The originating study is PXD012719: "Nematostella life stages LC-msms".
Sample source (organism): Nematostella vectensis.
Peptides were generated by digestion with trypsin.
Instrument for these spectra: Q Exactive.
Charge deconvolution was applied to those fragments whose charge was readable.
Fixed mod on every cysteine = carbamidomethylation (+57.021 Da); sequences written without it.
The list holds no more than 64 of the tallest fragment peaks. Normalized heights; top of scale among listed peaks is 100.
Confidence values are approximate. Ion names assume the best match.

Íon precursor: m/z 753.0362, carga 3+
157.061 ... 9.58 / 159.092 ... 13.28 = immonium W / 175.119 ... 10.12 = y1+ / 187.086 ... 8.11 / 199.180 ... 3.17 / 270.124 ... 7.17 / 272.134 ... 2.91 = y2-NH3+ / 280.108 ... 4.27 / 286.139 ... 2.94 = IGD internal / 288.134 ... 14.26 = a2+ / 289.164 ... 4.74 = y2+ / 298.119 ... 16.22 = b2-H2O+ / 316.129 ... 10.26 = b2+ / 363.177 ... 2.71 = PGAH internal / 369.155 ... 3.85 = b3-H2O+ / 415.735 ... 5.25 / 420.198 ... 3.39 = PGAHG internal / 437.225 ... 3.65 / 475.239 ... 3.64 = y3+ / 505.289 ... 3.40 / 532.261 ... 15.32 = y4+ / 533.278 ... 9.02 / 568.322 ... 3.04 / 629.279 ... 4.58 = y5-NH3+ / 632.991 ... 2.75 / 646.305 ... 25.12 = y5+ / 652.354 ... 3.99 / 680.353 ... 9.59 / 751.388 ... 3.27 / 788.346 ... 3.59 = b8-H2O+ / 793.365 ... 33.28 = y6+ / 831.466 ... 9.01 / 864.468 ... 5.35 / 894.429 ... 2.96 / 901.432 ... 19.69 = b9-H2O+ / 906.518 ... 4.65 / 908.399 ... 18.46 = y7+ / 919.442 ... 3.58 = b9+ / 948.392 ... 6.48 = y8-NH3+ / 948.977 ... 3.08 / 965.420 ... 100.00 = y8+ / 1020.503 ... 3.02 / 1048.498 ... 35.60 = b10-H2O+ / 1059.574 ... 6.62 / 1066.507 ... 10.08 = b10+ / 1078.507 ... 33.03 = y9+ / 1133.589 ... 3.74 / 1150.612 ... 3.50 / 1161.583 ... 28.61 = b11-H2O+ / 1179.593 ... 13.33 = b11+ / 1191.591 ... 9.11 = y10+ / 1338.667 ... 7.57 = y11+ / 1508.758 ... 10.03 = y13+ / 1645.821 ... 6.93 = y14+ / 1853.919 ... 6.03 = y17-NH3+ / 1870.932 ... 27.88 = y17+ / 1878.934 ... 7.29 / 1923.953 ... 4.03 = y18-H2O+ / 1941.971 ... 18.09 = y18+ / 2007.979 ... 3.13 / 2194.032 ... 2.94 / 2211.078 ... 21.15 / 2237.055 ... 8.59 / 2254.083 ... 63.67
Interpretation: EWAPGAHGLFLIGDFNGWNR - 99%
Mods: none; Molecular formula: C106H145N29O27; Monoisotopic mass: 2256.0865 Da; Precursor error: +0.1 ppm; Intensity explained: 70%; Backbone bonds with an ion: 15 of 19; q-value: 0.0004; Species: Nematostella vectensis; Residues whose order the peaks leave open: E1-W2, P4-A6, G8-L9